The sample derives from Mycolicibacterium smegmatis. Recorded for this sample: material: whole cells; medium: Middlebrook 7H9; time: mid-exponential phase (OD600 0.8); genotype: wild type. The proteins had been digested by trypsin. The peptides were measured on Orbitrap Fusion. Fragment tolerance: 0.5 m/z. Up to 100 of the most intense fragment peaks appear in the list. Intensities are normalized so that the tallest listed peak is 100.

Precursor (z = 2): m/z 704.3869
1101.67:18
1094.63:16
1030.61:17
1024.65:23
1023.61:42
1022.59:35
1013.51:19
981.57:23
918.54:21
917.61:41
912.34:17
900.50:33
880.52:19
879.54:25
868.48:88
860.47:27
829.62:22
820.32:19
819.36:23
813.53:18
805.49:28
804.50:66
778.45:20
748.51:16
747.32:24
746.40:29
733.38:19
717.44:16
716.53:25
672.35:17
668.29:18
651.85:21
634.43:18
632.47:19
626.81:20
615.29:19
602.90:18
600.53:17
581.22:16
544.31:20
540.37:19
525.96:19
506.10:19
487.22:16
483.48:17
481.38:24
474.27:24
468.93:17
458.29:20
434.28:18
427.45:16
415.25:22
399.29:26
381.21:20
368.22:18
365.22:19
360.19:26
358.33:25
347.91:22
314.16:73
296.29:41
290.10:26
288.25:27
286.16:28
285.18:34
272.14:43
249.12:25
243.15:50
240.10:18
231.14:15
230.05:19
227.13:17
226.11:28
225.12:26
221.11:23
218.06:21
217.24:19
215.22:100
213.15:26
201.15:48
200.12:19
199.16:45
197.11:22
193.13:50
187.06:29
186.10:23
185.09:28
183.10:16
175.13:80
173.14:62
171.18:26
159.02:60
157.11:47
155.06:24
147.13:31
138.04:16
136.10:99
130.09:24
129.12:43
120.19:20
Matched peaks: immonium Y (136.10); y1-H2O (157.11); y1 (175.13); a2 (215.22); b2-H2O (225.12); b2 (243.15); b3-H2O (296.29); b3 (314.16); a4 (399.29); b4 (427.45); b5 (540.37); y7 (868.48); y8 (981.57); y9 (1094.63)
Peptide candidates:
- EIALIGNLM[Oxidation]YVR (confidence 0.90)
Modifications: oxidation on M9; Monoisotopic mass: 1406.7592 Da; Precursor error: +0.1 ppm; Bond coverage: 5 of 11; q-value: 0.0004; Taxon: Mycolicibacterium smegmatis; Measured neutral mass: 1406.759 Da; Residues whose order the peaks leave open: E1-I2, G6-V11